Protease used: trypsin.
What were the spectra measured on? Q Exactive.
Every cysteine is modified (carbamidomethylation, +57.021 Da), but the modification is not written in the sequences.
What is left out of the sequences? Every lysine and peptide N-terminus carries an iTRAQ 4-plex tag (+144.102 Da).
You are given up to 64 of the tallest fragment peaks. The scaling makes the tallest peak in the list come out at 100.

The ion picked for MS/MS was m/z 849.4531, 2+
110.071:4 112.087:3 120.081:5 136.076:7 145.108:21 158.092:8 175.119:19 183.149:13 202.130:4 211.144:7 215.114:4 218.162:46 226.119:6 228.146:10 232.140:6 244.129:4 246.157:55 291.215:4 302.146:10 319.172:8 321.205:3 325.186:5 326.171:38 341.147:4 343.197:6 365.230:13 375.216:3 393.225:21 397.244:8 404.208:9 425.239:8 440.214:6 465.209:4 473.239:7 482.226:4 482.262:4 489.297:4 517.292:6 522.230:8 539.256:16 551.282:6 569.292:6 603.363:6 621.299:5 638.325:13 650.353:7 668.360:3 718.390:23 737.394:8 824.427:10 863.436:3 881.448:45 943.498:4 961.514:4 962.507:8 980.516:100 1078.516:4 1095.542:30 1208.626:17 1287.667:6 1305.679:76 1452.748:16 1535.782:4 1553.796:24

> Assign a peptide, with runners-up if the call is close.
TFPLDVGSVVGYSGR (firm)

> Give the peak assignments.
175.119 is y1 | 232.140 is y2 | 319.172 is y3 | 539.256 is y5 | 638.325 is y6 | 737.394 is y7 | 824.427 is y8 | 881.448 is y9 | 980.516 is y10 | 1095.542 is y11 | 1208.626 is y12 | 1305.679 is y13 | 1452.748 is y14 | 246.157 is b1 | 393.225 is b2 | 603.363 is b4 | 718.390 is b5 | 961.514 is b8 | 158.092 is y1-NH3 | 215.114 is y2-NH3 | 302.146 is y3-NH3 | 465.209 is y4-NH3 | 522.230 is y5-NH3 | 621.299 is y6-NH3 | 404.208 is y8-NH3 2+ | 863.436 is y9-H2O | 962.507 is y10-H2O | 1078.516 is y11-NH3 | 1287.667 is y13-H2O | 375.216 is b2-H2O | 943.498 is b8-H2O | 218.162 is a1 | 365.230 is a2 | 183.149 is int(PL-CO) | 211.144 is int(PL) | 226.119 is int(VGS-H2O) | 244.129 is int(VGS) | 326.171 is int(PLD) | 343.197 is int(VGSV) | 425.239 is int(PLDV) | 473.239 is int(FPLD) | 482.262 is int(PLDVG) | 569.292 is int(PLDVGS) | 112.087 is R-NH3 immonium | 120.081 is F immonium | 136.076 is Y immonium | 145.108 is cleaved tag

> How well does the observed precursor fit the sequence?
The theoretical value, m/z 849.4526, yields a relative error of +0.6 ppm.

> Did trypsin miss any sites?
No site was missed.